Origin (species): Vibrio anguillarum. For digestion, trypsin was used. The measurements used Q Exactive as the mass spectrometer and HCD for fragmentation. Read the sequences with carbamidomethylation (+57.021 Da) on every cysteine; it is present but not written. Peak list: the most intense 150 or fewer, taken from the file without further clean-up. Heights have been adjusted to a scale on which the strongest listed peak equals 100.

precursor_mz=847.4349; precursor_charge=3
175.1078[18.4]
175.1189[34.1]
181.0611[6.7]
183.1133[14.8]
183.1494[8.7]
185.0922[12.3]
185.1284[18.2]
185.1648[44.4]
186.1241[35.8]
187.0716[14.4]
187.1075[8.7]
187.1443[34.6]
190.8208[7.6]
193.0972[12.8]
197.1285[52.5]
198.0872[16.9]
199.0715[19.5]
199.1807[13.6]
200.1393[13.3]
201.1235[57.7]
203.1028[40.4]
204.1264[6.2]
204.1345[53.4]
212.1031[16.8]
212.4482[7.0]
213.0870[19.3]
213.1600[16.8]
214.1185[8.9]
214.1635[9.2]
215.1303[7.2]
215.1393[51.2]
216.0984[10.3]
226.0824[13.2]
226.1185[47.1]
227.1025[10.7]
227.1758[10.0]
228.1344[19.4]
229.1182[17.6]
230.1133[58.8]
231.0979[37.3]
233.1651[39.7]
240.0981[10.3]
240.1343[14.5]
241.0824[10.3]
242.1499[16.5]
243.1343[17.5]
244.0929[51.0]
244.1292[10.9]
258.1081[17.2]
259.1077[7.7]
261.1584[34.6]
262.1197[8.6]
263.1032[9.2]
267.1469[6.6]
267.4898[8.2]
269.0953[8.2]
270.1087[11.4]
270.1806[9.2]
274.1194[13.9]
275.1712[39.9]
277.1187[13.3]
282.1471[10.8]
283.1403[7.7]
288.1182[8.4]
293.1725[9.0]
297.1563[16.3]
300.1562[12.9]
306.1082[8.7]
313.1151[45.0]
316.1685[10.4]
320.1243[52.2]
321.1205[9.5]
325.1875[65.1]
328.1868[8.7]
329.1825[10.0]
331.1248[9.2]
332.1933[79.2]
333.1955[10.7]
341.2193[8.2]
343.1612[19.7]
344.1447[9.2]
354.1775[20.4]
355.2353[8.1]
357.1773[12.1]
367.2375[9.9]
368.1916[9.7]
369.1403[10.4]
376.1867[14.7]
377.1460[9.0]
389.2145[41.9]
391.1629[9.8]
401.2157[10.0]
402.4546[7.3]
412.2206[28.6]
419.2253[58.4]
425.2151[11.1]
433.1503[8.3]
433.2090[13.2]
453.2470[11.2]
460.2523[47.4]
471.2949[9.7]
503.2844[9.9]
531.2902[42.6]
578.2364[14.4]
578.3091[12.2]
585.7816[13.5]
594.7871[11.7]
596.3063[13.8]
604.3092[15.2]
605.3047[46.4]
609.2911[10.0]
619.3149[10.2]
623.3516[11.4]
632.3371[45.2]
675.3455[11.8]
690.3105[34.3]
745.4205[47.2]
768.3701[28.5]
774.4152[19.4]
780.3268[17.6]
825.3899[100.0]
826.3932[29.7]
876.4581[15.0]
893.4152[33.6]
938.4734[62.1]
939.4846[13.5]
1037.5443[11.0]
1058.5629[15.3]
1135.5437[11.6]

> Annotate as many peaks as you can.
y2 = 204.13 | y3 = 275.17 | y4 = 332.19 | y5 = 419.23 | y6 = 605.30 | y7 = 768.37 | y8 = 825.39 | y9 = 938.47 | y10 = 1037.54 | b2 = 203.10 | b3 = 300.16 | y2-H2O = 186.12 | y2-NH3 = 187.11 | y5-H2O = 401.22 | b2-H2O = 185.09 | b3-H2O = 282.15 | b6-H2O = 596.31 | a2 = 175.11 | SGA-H2O internal = 198.09 | SGA internal = 216.10 | VLG internal = 270.18 | DQS-H2O internal = 313.12 | PVQ internal = 325.19 | QSL internal = 329.18 | DQS internal = 331.12 | LDQ internal = 357.18 | FLD internal = 376.19 | PVQS internal = 412.22 | y4+i = 333.20 | y8+i = 826.39 | y9+i = 939.48

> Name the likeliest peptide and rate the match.
TTPVQSWFLDQSLVLGYWSGAGK
Confidence: very high

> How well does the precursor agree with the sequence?
The error is +3.2 ppm, given a calculated m/z of 847.4322.